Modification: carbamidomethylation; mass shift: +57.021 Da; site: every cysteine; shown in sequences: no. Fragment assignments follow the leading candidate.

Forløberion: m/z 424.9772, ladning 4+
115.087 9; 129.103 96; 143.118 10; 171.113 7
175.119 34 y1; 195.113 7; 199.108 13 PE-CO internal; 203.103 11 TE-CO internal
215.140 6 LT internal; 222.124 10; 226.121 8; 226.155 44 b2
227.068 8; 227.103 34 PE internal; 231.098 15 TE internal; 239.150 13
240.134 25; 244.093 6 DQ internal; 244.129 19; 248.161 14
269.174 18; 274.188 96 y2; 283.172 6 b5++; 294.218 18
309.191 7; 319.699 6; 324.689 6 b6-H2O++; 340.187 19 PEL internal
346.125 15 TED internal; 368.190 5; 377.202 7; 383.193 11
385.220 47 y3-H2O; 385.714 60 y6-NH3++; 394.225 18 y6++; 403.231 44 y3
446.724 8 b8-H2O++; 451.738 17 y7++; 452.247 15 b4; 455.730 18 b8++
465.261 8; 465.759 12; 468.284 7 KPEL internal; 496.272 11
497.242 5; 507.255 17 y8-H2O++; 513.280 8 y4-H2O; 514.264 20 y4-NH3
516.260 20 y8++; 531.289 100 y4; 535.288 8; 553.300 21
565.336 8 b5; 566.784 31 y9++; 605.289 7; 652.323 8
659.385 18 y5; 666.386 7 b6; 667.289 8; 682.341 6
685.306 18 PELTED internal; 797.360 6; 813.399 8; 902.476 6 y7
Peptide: PKPELTEDQKQEVR, probability 0.99
Monoisotopic mass: 1695.8792 Da
Explained intensity: 66%
Bonds covered: 11 of 13
From protein: Centrin-1 (CETN1, Q12798)
Position in protein: 21-34
Protein's organism: Homo sapiens
Neutral mass: 1695.880 Da
Order not shown by the fragments: P1-K2, P3-E4

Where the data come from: This sample is of Homo sapiens origin. Acquired with HCD fragmentation.